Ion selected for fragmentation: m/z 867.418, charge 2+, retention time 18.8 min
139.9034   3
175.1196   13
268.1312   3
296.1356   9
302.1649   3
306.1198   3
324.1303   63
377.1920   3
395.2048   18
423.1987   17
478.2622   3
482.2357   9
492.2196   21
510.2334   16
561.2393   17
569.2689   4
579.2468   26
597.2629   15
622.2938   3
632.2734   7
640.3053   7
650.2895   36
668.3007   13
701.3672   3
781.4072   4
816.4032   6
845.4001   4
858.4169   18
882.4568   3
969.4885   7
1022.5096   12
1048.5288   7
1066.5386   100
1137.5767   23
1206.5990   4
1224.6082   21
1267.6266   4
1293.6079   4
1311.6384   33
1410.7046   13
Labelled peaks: 175.12 is y1; 296.14 is a2; 306.12 is b2-H2O; 324.13 is b2; 395.20 is a3; 423.20 is b3; 478.26 is y4; 482.24 is a4; 492.22 is b4-H2O; 510.23 is b4; 569.27 is b11-H2O++; 579.25 is b5-H2O; 597.26 is b5; 640.31 is a6; 650.29 is b6-H2O; 668.30 is b6; 781.41 is y7; 858.42 is precursor-H2O++; 882.46 is y8; 969.49 is y9; 1048.53 is y10-H2O; 1066.54 is y10; 1137.58 is y11; 1206.60 is y12-H2O; 1224.61 is y12; 1311.64 is y13; 1410.70 is y14
What it could be:
- [Carbamidomethyl]-EHVSSAPSTTTTTTTR, 0.70
- other, 0.30
Neutral mass: 1732.821 Da

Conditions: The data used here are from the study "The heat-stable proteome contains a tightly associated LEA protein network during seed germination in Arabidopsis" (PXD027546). Sample from Arabidopsis thaliana. Heat-stable protein fraction (95 °C, 10 min); filter-aided urea digestion with trypsin/Lys-C; C18 desalting; nanoLC on a PepMap C18 25 cm column with a 120 min gradient; Q Exactive HF, data-dependent top-10 positive-mode acquisition. Conditions of this sample: strain: Col-0; genotype: wild type; extract: heat-stable protein fraction. The enzyme used for digestion was trypsin. Precursors were fragmented using HCD; instrument: Q Exactive HF.